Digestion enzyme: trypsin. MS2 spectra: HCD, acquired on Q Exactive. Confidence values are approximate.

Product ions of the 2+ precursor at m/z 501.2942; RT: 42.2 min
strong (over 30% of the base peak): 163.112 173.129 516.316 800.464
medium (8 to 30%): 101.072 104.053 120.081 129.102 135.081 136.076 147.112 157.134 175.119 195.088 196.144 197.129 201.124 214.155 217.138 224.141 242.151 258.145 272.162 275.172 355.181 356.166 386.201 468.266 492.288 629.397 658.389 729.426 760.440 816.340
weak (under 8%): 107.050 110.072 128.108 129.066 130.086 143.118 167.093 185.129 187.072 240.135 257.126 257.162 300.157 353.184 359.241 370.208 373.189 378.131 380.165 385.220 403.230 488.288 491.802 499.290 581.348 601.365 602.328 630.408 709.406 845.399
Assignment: QLMILQQK
Confidence: 0.99
Mods: none
Molecular formula: C44H80N12O12S
Calculated monoisotopic mass: 1000.5739 Da
Share of listed intensity explained: 39%
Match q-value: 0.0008
Order taken from the database: Q1-L2
Explained peaks: y1 147.112 | y2 275.172 | y3 403.230 | y4 516.316 | y5 629.397 | y6 760.440 | b2 242.151 | b3 373.189 | y1-H2O 129.102 | y1-NH3 130.086 | y2-H2O 257.162 | y2-NH3 258.145 | y3-H2O 385.220 | y3-NH3 386.201 | y4-NH3 499.290 | b2-H2O 224.141 | b3-H2O 355.181 | b3-NH3 356.166 | b4-H2O 468.266 | b5-H2O 581.348 | b6-H2O 709.406 | a1 101.072 | a2 214.155 | prec-H2O++ 492.288 | internal LQQ 370.208 | M immonium 104.053